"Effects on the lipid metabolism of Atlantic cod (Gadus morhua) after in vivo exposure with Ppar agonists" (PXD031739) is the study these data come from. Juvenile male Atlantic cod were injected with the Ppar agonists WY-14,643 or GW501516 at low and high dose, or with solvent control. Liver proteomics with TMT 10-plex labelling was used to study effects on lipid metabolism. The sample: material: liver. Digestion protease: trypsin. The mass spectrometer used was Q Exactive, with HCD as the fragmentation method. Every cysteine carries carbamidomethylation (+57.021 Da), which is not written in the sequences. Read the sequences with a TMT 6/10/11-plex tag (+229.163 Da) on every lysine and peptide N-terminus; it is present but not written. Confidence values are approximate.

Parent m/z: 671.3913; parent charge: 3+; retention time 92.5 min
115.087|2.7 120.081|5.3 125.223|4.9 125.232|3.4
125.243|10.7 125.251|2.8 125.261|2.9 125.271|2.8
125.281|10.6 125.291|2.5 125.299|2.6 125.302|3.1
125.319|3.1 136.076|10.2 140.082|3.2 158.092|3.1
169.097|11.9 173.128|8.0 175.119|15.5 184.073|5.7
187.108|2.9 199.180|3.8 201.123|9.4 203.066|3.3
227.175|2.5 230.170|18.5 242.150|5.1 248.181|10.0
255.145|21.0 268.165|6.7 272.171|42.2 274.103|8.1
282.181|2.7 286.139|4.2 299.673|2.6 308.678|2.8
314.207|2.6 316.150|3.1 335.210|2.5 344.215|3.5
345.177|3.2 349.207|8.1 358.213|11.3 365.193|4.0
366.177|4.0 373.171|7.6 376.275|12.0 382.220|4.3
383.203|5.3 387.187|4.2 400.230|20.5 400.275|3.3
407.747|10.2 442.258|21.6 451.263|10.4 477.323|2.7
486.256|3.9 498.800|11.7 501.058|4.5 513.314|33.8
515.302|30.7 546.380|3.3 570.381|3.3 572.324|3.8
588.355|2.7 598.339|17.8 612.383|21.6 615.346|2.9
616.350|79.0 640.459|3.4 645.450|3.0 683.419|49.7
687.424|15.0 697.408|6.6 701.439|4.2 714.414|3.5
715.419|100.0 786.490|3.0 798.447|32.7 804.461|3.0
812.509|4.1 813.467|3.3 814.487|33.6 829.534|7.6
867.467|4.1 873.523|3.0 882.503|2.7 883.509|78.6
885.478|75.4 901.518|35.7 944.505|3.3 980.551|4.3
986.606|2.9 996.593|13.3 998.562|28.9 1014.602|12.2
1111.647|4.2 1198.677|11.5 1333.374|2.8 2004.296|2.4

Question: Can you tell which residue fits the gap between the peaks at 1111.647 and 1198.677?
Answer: The step is 87.030; serine (S) has residue mass 87.032 and matches it.

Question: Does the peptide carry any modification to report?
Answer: No modification to report.

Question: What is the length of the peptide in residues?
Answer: Residues: 17.

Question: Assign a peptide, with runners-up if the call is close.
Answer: GLDTVVSLLSDAVLQPR - 99%

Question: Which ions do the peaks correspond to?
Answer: 158.092 [y1-17], 169.097 [int. VS-18], 173.128 [int. TV-28], 175.119 [y1], 187.108 [int. VS], 199.180 [int. LL-28], 201.123 [int. TV], 203.066 [int. SD], 227.175 [int. LL], 230.170 [cleaved tag], 242.150 [int. LQ], 255.145 [y2-17], 272.171 [y2], 274.103 [int. SDA], 286.139 [int. DAV], 314.207 [int. SLL], 316.150 [int. DTV], 373.171 [int. SDAV], 382.220 [y3-18], 383.203 [y3-17], 387.187 [int. LSDA], 400.230 [y3], 400.275 [b2], 513.314 [y4], 515.302 [b3], 588.355 [a4], 598.339 [b4-18], 612.383 [y5], 616.350 [b4], 683.419 [y6], 687.424 [a5], 697.408 [b5-18], 715.419 [b5], 786.490 [a6], 798.447 [y7], 814.487 [b6], 867.467 [y8-18], 873.523 [a7], 883.509 [b7-18], 885.478 [y8], 901.518 [b7], 980.551 [y9-18], 986.606 [a8], 996.593 [b8-18], 998.562 [y9], 1014.602 [b8], 1111.647 [y10], 1198.677 [y11]

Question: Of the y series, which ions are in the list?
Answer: y1, y2, y3, y4, y5, y6, y7, y8, y9, y10 and y11.